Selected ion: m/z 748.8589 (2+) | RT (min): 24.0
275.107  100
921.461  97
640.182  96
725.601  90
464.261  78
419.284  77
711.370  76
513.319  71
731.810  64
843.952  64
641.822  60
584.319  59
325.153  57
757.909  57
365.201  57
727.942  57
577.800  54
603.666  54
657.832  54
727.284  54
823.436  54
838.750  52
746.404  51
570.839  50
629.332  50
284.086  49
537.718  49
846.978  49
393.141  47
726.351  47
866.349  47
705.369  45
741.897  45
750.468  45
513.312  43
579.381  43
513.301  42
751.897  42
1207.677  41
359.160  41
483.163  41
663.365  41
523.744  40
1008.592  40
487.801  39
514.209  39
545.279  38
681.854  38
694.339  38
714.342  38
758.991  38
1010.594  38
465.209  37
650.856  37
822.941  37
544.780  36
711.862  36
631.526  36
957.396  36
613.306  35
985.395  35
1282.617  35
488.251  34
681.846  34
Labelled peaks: 513.31 -> y4; 921.46 -> y8
Proposed peptides:
1) SQAGMTGYGMPRQI (60%)

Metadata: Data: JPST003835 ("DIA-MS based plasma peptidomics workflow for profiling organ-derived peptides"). The sample was prepared from Mus musculus. Was there a digestion step? No, the peptides were measured without protease treatment. Measured on timsTOF HT.